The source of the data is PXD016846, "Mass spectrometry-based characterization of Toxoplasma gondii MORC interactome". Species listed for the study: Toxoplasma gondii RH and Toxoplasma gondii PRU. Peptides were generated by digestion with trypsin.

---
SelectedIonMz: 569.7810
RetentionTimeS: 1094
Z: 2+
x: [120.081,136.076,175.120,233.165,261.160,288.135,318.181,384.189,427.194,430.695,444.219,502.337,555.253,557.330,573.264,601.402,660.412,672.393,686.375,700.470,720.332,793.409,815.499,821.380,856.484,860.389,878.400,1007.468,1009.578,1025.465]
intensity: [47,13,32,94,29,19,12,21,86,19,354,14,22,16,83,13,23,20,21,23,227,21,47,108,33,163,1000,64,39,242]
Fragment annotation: 175.120 [y1], 444.219 [y4], 573.264 [y5], 720.332 [y6], 821.380 [y7], 878.400 [y8], 1025.465 [y9], 261.160 [b2], 318.181 [b3], 427.194 [y4-NH3], 555.253 [y5-H2O], 860.389 [y8-H2O], 430.695 [y8-H2O++], 1007.468 [y9-H2O], 233.165 [a2], 120.081 [imm F]
Top candidate: LFGTFEPGDR - 99%
Modified residues: none | Elemental formula: C52H75N13O16 | Error: +1.7 ppm | Explained intensity: 89% | Backbone bonds with an ion: 7 of 9 | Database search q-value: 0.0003 | From protein: Corepressor complex CRC230 (BN1205_106750, A0A0F7V117) | Neutral mass: 1137.547 Da